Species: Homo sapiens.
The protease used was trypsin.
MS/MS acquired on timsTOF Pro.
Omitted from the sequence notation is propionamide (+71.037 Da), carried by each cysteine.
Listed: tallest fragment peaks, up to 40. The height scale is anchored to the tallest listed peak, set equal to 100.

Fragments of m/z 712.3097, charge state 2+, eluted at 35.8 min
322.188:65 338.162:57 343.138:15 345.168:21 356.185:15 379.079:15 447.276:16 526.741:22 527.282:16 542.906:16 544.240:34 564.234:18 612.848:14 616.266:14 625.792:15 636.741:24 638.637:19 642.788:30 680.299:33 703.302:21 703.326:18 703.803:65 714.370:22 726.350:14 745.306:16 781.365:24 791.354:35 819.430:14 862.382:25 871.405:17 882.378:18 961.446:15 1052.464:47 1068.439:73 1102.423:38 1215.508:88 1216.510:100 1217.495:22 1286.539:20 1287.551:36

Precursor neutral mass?
First m/z − 1.00728, then × 2: 1422.605 Da.

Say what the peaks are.
y2 +FR = 322.188, y5 +NED = 680.299, y9 = 1068.439, y10 +F = 1215.508, y11 +A = 1286.539, b10 = 1102.423, b3-H2O = 338.162, prec-H2O++ = 703.302, y10 13C = 1216.510

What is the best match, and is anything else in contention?
HAFGMAENEDFR
Confidence: secure, 99%

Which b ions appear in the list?
b10.

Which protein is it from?
Synapsin-2 (SYN2, Q92777), residues 188 to 199.

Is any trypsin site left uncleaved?
There are none.